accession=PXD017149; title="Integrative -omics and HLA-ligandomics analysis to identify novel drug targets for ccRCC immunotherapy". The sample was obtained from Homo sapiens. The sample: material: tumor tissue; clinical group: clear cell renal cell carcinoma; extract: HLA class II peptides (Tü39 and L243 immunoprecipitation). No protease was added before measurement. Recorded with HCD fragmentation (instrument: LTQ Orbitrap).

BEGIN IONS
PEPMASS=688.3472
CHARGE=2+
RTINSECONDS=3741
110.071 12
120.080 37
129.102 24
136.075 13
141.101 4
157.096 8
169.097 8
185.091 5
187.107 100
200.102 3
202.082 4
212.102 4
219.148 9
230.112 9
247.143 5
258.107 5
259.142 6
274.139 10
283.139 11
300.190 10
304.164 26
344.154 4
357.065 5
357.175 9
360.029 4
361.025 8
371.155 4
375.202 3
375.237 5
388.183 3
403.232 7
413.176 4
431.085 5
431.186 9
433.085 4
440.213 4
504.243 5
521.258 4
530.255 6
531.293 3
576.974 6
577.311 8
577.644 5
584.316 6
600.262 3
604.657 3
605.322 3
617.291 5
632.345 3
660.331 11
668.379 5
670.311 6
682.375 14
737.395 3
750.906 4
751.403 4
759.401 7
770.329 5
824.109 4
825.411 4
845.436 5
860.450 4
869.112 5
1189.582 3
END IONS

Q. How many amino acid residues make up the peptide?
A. The peptide has 13 residues.

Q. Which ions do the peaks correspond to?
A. 187.107 = y2, 120.080 = F immonium, 304.164 = b3, 129.102 = a2, 660.331 = b6, 274.139 = y3, 230.112 = TQ internal, 219.148 = VF-CO internal, 431.186 = TQNS internal, 357.175 = VQE internal, 169.097 = y2-H2O, 157.096 = b2, 403.232 = b4, 759.401 = b7, 185.091 = SP internal, 247.143 = VF internal, 258.107 = QE internal, 617.291 = y6, 504.243 = FVQE internal, 375.237 = a4, 860.450 = b8, 212.102 = TQ-H2O internal, 344.154 = TQN internal, 371.155 = y4-NH3, 202.082 = NS internal, 1189.582 = b11, 531.293 = b5, 375.202 = FVQ internal, 600.262 = y6-NH3, 388.183 = y4

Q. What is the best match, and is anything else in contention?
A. GVFVQEVTQNSPA
Match probability: 99%

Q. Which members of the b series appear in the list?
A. b2, b3, b4, b5, b6, b7, b8 and b11.